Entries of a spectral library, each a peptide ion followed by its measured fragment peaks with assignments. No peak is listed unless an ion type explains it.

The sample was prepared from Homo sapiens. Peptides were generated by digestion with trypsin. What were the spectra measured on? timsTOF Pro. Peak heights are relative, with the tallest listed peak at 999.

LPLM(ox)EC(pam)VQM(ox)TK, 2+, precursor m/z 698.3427
{1395.670, 999} (precursor),{1282.585, 612} (y10),{1185.532, 274} (y9),{1072.443, 125} (y8),{689.829, 117} (precursor-NH3²⁺)
{1008.448, 109} (y8-CH4SO),{523.252, 101} (y4),{689.340, 93} (precursor-H2O²⁺),{395.198, 90} (y3),{796.369, 84} (y6)
{732.372, 81} (y6-CH4SO),{861.418, 74} (y7-CH4SO),{661.269, 55} (int. PLM(ox)EC(pam)),{459.258, 52} (y4-CH4SO),{358.180, 51} (int. PLM(ox))
{873.422, 44} (b7),{925.411, 40} (y7),{471.266, 38} (b4),{774.344, 31} (b6),{632.786, 31} (y10-H2O²⁺)
{633.278, 23} (y10-NH3²⁺)
Est. probability: 0.99

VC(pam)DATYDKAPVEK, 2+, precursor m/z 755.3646
{1050.558, 999} (y9),{949.505, 691} (y8),{671.418, 510} (y6),{389.150, 407} (b3),{1410.656, 406} (y12)
{511.216, 370} (b9-NH3²⁺),{746.368, 219} (precursor-H2O²⁺),{543.216, 197} (b5-H2O),{1121.567, 183} (y10),{258.147, 181} (y2-H2O)
{561.240, 175} (b5),{1236.623, 175} (y11),{1038.461, 164} (b9),{609.285, 150} (b11-NH3²⁺)
Est. probability: 0.99